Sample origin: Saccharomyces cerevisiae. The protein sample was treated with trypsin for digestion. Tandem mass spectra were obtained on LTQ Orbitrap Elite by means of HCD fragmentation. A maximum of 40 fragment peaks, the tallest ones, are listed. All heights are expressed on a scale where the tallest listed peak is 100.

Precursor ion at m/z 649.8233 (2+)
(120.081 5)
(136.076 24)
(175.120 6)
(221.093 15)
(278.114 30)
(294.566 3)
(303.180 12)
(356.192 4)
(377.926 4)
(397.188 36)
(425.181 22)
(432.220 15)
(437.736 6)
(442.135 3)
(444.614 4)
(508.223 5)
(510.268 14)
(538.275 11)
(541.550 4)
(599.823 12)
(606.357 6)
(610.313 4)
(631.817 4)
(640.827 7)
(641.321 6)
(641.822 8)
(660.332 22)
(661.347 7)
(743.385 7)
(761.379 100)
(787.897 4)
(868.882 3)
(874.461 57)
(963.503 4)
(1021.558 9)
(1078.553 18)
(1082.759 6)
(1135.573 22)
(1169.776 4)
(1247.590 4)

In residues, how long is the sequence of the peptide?
A total of 10 residues.

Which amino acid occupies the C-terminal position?
Arginine (R).

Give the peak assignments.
[(175.120, "y1"), (303.180, "y2"), (432.220, "y3"), (660.332, "y4"), (761.379, "y5"), (874.461, "y6"), (437.736, "y6++"), (1078.553, "y8"), (1135.573, "y9"), (221.093, "b2"), (278.114, "b3"), (425.181, "b4"), (397.188, "a4"), (120.081, "immonium F"), (136.076, "immonium Y")]

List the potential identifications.
YGGFITK(succ)EQR
ID confidence: 0.99

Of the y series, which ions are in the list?
y1, y2, y3, y4, y5, y6, y8 and y9.

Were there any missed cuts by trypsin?
None.